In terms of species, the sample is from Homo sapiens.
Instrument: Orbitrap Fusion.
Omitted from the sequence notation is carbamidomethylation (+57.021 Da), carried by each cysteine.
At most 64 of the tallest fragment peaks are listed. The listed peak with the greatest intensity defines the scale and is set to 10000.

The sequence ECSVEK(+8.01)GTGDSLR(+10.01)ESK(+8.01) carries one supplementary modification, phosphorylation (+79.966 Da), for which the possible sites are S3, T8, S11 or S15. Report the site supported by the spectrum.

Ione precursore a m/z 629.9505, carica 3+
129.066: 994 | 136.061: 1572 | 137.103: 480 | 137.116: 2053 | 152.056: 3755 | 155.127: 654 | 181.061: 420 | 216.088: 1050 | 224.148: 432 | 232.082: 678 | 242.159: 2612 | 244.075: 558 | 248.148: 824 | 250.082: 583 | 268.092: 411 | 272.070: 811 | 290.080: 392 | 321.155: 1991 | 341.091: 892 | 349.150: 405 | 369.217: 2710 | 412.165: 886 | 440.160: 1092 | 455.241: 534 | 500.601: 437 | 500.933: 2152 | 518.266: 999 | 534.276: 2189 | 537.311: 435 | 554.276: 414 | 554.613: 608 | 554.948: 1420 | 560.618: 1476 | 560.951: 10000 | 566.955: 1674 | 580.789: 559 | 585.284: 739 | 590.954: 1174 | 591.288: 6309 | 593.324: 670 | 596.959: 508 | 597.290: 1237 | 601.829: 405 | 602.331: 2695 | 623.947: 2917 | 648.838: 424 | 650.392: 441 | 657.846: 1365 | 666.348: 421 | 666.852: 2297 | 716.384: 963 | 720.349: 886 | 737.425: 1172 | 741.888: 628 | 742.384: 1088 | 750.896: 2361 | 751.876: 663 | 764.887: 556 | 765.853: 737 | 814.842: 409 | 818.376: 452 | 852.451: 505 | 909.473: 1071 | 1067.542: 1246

S3 fits y10 2+ at 534.276, y11 2+ at 602.331 and y12 2+ at 666.852; the alternative, T8, fails to. For y6 2+ at 369.217, y11 2+ at 602.331 and y12 2+ at 666.852, S3 gives a match and placement on S11 gives none. The evidence from y2 at 242.159, y6 2+ at 369.217 and y11 2+ at 602.331 fits S3 and not S15. Result: site S3, ECS(+79.97)VEK(+8.01)GTGDSLR(+10.01)ESK(+8.01).

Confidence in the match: near certain
Peak annotations: {"137.12": "y1-H2O", "155.13": "y1", "224.15": "y2-H2O", "242.16": "y2", "272.07": "b2-H2O", "290.08": "b2", "369.22": "y6 2+", "455.24": "y8 2+", "534.28": "y10 2+", "537.31": "y4", "593.32": "y11-H2O 2+", "597.29": "precursor-H3PO4 3+", "602.33": "y11 2+", "623.95": "precursor-H2O 3+", "650.39": "y5", "657.85": "y12-H2O 2+", "666.85": "y12 2+", "716.38": "y13 2+", "737.43": "y6", "750.90": "y14-H3PO4 2+", "814.84": "b14-H2O 2+", "818.38": "b15-H3PO4 2+", "852.45": "y7", "909.47": "y8", "1067.54": "y10"}